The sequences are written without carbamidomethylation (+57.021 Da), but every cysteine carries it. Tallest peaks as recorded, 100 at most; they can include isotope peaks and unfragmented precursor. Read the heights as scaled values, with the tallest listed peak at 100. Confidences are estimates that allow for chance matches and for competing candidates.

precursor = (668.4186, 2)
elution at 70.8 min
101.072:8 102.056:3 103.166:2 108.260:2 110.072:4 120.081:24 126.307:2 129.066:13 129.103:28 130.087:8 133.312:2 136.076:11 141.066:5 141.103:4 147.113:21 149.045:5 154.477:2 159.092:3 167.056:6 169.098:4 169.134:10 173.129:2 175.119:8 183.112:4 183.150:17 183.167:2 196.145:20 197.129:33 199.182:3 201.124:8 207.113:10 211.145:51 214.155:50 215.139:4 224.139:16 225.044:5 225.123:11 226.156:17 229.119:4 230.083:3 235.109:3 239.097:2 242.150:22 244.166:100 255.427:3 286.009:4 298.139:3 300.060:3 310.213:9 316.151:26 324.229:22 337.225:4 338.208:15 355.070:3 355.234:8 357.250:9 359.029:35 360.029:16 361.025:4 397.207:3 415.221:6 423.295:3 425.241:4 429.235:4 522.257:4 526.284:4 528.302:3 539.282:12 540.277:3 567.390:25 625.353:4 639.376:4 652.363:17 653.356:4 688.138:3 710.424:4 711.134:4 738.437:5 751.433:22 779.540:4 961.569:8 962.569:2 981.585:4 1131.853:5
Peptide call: QLLSDIVPLIPK
How sure: near certain, 99%
Formula: C63H110N14O17
Precursor mass error: +4.0 ppm
Share of listed intensity explained: 70%
Bond coverage: 7 of 11
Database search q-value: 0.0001
Measured neutral mass: 1334.823 Da
Order not fixed by the main ion series: Q1-L2, S4-D5, I6-V7, P8-L9
Annotated peaks: [(101.07, "a1"), (129.10, "y1-H2O"), (130.09, "y1-NH3"), (147.11, "y1"), (169.13, "int VP-CO"), (173.13, "int LS-CO"), (183.11, "int LS-H2O"), (183.15, "int PL-CO"), (197.13, "int VP"), (201.12, "int LS"), (211.15, "int PL"), (214.16, "a2"), (224.14, "b2-H2O"), (225.12, "b2-NH3"), (226.16, "y2-H2O"), (229.12, "int DI"), (242.15, "b2"), (244.17, "y2"), (298.14, "int LSD-H2O"), (310.21, "int IVP"), (316.15, "int LSD"), (324.23, "int PLI"), (337.23, "b3-H2O"), (338.21, "b3-NH3"), (355.23, "b3"), (357.25, "y3"), (415.22, "int SDIV"), (423.30, "int IVPL"), (425.24, "b4-NH3"), (429.24, "int LLSD"), (539.28, "b5-H2O"), (567.39, "y5"), (652.36, "b6-H2O"), (653.36, "b6-NH3"), (751.43, "b7-H2O"), (779.54, "y7"), (961.57, "b9-H2O"), (962.57, "b9-H2O M+1")]

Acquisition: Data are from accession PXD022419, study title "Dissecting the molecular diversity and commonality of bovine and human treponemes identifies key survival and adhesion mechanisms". Experimental condition: material: cell pellet. Digestion enzyme: trypsin. Instrument | Q Exactive.